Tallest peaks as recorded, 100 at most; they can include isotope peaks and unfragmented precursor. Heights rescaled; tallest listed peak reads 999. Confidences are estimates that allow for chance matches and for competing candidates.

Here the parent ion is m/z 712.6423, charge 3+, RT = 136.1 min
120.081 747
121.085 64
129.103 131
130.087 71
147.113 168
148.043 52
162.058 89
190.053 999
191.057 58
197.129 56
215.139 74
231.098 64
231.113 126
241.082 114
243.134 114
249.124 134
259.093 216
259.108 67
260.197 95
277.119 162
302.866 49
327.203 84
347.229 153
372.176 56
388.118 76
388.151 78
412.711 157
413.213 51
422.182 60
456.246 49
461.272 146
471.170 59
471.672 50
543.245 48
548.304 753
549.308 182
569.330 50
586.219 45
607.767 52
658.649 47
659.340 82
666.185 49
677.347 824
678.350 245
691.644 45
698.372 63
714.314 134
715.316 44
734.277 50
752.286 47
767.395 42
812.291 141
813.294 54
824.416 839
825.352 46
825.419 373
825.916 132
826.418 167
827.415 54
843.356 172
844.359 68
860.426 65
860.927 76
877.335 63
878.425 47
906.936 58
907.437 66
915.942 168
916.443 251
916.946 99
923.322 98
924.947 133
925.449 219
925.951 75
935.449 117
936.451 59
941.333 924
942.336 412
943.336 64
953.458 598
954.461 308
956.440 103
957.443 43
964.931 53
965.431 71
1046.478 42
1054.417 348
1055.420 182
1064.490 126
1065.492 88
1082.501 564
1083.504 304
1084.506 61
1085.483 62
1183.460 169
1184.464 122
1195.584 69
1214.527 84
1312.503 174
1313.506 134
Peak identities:
F immonium: 120.081
F immonium+i: 121.085
y1-18: 129.103
y1-17: 130.087
y1: 147.113
a1: 162.058
b1: 190.053
b1+i: 191.057
internal EI-28: 215.139
internal EE-28: 231.098
internal EE-18: 241.082
internal EI: 243.134
internal EF-28: 249.124
internal EE: 259.093
internal EF-18: 259.108
y2: 260.197
internal EF: 277.119
internal PTK: 327.203
y3: 347.229
internal EIE: 372.176
b3-98: 388.118
y7^2: 412.711
y7^2+i: 413.213
b7-98^2: 422.182
internal PTKE: 456.246
y4: 461.272
b7^2: 471.170
b7^2+i: 471.672
b9-98^2: 543.245
y5: 548.304
y5+i: 549.308
internal PTKEI: 569.330
b5-98: 586.219
b10-98^2: 607.767
y6-18: 659.340
b5-18: 666.185
y6: 677.347
y6+i: 678.350
internal PTKEIE: 698.372
b6-98: 714.314
b6-98+i: 715.316
b6: 812.291
b6+i: 813.294
y7: 824.416
y7+i: 825.419
y7+2i: 826.418
y7+3i: 827.415
b7-98: 843.356
b7-98+i: 844.359
y15-98^2: 860.426
y15-98^2+i: 860.927
b7-64: 877.335
b7-18: 923.322
y16-98^2: 924.947
y16-98^2+i: 925.449
y16-98^2+2i: 925.951
y8-18: 935.449
y8-18+i: 936.451
b7: 941.333
b7+i: 942.336
b7+2i: 943.336
y8: 953.458
y8+i: 954.461
b8-98: 956.440
b8-98+i: 957.443
y16-18^2: 964.931
y16-17^2: 965.431
b8: 1054.417
b8+i: 1055.420
y9-18: 1064.490
y9-18+i: 1065.492
y9: 1082.501
y9+i: 1083.504
y9+2i: 1084.506
b9-98: 1085.483
b9: 1183.460
b9+i: 1184.464
y10: 1195.584
b10-98: 1214.527
b10: 1312.503
b10+i: 1313.506
Hits:
#1 [Acetyl]-M[Oxidation]ES[Phospho]PTKEIEEFESNSLK (probable)
#2 [Acetyl]-M[Oxidation]ESPT[Phospho]KEIEEFESNSLK (outside chance)
The doubt is over which residue is modified.
PTMs: acetylation on the N-terminus, oxidation on M1 and phosphorylation on S3 | Formula: C87H139N20O38PS | Calculated monoisotopic mass: 2134.9017 Da | Error: +1.6 ppm | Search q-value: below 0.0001 | Protein: Dual specificity calcium/calmodulin-dependent 3',5'-cyclic nucleotide phosphodiesterase 1C (PDE1C, Q14123) | Position in protein: 1-17 | Measured neutral mass: 2134.905 Da

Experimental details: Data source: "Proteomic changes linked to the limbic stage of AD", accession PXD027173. Sample origin: Homo sapiens. Sample conditions: material: brain tissue, entorhinal cortex; clinical group: Alzheimer's disease (Braak stage III-IV); extract: Fe(III)-IMAC phosphopeptide enrichment. Protease: trypsin. Mass spectrometer: Q Exactive HF. Fragmentation method: HCD.